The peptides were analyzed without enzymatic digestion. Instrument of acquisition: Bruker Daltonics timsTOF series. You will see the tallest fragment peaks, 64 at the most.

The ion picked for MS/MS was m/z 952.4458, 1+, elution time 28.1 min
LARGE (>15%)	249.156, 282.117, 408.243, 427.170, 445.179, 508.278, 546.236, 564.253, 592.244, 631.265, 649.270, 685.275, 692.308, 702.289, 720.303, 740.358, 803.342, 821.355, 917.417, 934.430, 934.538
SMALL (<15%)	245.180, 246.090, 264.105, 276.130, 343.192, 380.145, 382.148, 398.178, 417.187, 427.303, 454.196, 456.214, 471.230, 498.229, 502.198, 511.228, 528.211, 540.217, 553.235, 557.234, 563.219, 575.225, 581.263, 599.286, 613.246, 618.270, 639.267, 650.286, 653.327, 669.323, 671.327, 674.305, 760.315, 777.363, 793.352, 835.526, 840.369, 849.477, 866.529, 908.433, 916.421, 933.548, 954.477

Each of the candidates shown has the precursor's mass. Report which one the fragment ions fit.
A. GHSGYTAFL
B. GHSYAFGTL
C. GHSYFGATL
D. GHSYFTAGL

Choice C, GHSYFGATL.

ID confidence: 0.99
Peak annotations: internal-FGA (276.13), b3 (282.12), y4-H2O (343.19), a4 (417.19), b4-H2O (427.17), b4 (445.18), y5 (508.28), a5 (564.25), b5 (592.24), b6-H2O (631.27), b6 (649.27), y6-H2O (653.33), y6 (671.33), a7 (692.31), b7-H2O (702.29), b7 (720.30), y7-H2O (740.36), a8 (793.35), b8-H2O (803.34), b8 (821.36), precursor-H2O (934.43)